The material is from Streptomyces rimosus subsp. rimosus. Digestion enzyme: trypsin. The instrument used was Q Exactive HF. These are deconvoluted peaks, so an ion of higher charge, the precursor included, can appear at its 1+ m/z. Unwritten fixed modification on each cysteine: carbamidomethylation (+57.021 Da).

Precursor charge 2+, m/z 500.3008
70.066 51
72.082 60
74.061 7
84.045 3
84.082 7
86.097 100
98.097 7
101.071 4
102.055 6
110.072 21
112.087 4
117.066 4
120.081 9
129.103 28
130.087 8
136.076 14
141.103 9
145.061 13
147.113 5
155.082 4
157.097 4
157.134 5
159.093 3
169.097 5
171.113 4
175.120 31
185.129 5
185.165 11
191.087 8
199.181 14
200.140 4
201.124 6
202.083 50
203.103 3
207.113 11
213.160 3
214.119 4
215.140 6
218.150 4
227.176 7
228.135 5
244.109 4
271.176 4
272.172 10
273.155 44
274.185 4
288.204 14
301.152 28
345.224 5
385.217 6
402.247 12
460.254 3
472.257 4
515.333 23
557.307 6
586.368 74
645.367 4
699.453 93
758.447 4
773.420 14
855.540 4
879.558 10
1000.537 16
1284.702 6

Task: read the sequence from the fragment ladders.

Taking the precursor at m/z 500.3008 with its charge of 2+, we get a neutral mass of 998.587 Da.

y ladder, read from the C-terminal end, beginning with water plus a proton (19.018):
y1 175.120: +156.102 = R
y2 288.204: +113.084 = L/I
y3 402.247: +114.043 = N
y4 515.333: +113.086 = L/I
y5 586.368: +71.035 = A
y6 699.453: +113.085 = L/I
y? 855.540: +156.087 = possibly R, or G + V (order not shown)
Last y ion to MH+: 144.05 = possibly G + S (order not shown)

b series, N-terminal residue first, counted from a proton (1.007):
b2 145.061: +144.054 = possibly G + S (order not shown)
b3 202.083: +57.022 = G
b4 301.152: +99.069 = V

From these steps alone: {144.054}GVLALNLR. L stands for leucine or isoleucine, which have the same mass.

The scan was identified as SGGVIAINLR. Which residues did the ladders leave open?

SG weighs 144.053, for the gap of 144.054.
Calculated mass 998.587 Da; observed 998.587 Da.

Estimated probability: 99%
Fragment ions: 72.082 -> imm. V | 86.097 -> imm. L/I | 112.087 -> imm. R-NH3 | 117.066 -> a2 | 129.103 -> internal GV-CO | 145.061 -> b2 | 157.097 -> internal GV | 157.134 -> internal IA-CO | 175.120 -> y1 | 185.129 -> internal IA | 185.165 -> internal VI-CO | 200.140 -> internal IN-CO | 202.083 -> b3 | 213.160 -> internal VI | 214.119 -> internal GGV | 228.135 -> internal IN | 271.176 -> y2-NH3 | 273.155 -> a4 | 288.204 -> y2 | 301.152 -> b4 | 385.217 -> y3-NH3 | 402.247 -> y3 | 515.333 -> y4 | 586.368 -> y5 | 699.453 -> y6 | 855.540 -> y8